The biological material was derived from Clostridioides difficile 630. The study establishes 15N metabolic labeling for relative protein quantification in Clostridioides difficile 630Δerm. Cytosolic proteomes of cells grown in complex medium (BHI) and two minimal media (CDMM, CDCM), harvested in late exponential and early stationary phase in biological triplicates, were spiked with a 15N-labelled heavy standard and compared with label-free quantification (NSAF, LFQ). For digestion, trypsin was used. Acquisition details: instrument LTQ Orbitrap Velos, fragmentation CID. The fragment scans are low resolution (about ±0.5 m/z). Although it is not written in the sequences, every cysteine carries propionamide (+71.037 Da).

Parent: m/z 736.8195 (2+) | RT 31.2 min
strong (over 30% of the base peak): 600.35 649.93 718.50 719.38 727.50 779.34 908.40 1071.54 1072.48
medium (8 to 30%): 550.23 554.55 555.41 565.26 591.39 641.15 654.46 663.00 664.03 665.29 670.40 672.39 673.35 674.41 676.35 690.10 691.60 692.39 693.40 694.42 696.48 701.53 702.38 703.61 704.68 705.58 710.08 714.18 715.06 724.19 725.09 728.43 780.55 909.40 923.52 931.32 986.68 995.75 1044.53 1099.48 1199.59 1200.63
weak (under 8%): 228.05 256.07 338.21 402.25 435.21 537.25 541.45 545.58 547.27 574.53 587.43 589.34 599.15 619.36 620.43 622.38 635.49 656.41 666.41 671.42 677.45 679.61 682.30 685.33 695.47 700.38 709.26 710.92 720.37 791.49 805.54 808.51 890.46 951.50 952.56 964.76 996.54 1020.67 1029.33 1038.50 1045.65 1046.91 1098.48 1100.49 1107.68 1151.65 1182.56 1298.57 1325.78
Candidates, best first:
  SSVQYENDDLM(+15.99)R (confidence 0.99)
Mods: oxidation on M11; Molecular formula: C59H93N17O25S; Calculated mass: 1471.6249 Da; Bonds covered: 8 of 11; Protein's organism: Clostridioides difficile; Peptide ends: one end was not made by the enzyme
Interpreted peaks:
* 435.21 = y3 +LM(+15.99)R
* 550.23 = y4 +D
* 665.29 = y5 +D
* 779.34 = y6 +N
* 908.40 = y7 +E
* 1071.54 = y8 +Y
* 1199.59 = y9 +Q
* 600.35 = y9(2+)
* 649.93 = y10(2+) +V
* 402.25 = b4
* 565.26 = b5 +Y
* 694.42 = b6 +E
* 808.51 = b7 +N
* 923.52 = b8 +D
* 1038.50 = b9 +D
* 890.46 = y7-18
* 1182.56 = y9-17
* 591.39 = y9-18(2+)
* 256.07 = b3-18
* 547.27 = b5-18
* 676.35 = b6-18
* 537.25 = a5
* 727.50 = parent-18(2+)
* 695.47 = b6 M+1
* 909.40 = y7 M+1
* 1072.48 = y8 M+1
* 1200.63 = y9 M+1